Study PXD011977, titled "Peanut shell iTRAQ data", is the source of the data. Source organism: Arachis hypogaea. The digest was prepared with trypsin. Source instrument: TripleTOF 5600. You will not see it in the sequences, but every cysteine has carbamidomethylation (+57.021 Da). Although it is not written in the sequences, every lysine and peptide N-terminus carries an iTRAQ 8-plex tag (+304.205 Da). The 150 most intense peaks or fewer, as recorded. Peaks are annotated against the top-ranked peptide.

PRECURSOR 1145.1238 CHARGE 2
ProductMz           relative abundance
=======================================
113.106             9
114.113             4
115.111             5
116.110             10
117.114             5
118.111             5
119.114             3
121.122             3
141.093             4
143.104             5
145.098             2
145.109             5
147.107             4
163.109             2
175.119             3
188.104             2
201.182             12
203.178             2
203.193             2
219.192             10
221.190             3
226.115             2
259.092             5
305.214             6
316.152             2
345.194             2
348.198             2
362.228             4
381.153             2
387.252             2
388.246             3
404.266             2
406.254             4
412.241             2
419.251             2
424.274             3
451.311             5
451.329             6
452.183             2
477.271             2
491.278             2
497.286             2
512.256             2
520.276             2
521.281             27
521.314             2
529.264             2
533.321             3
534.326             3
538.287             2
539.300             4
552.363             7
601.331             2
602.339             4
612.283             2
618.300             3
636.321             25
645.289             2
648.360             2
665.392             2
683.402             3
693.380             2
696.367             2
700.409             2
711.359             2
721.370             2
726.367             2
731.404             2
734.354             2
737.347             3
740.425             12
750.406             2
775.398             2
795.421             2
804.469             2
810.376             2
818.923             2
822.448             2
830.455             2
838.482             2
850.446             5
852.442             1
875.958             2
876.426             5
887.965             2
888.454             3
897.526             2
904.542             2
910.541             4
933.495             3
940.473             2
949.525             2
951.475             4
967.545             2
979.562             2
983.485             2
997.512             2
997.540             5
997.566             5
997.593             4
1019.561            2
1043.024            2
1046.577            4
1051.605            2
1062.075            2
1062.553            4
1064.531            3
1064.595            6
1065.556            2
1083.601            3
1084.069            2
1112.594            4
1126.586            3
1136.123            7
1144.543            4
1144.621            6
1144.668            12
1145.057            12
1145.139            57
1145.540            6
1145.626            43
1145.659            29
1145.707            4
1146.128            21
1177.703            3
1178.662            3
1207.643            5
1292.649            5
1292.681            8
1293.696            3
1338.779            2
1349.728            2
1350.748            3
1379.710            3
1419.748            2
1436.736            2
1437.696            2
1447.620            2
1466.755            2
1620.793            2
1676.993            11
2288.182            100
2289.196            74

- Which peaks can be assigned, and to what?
  - 451.311: y1
- 552.363: y2
- 683.402: y3
- 740.425: y4
- 910.541: y6
- 997.566: y7
- 1112.594: y8
- 1338.779: y10
- 406.254: b1
- 521.281: b2
- 636.321: b3
- 737.347: b4
- 850.446: b5
- 951.475: b6
- 1064.595: b7
- 1292.681: b9
- 1379.710: b10
- 1436.736: b11
- 665.392: y3-H2O
- 979.562: y7-H2O
- 1207.643: y9-H2O
- 618.300: b3-H2O
- 933.495: b6-H2O
- 1046.577: b7-H2O
- 822.448: a5
- 1136.123: precursor-H2O 2+
- 316.152: IDS internal
- 305.214: whole tag
- 113.106: reporter
- 114.113: reporter
- 115.111: reporter
- 116.110: reporter
- 117.114: reporter
- 118.111: reporter
- 119.114: reporter
- 121.122: reporter

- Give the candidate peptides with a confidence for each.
  TN[Deamidated]N[Deamidated]TLTIIDSGIGMTK
Probability: 0.99

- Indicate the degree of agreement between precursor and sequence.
  Taking 1145.1270 as the calculated m/z, the error equals -2.8 ppm.

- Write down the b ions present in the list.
  b1, b2, b3, b4, b5, b6, b7, b9, b10 and b11.

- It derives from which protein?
  Histidine kinase/HSP90-like ATPase domain-containing protein (Ahy_A07g031110, A0A445C2X2), residues 72 to 87; number of other genes with the same peptide: 1.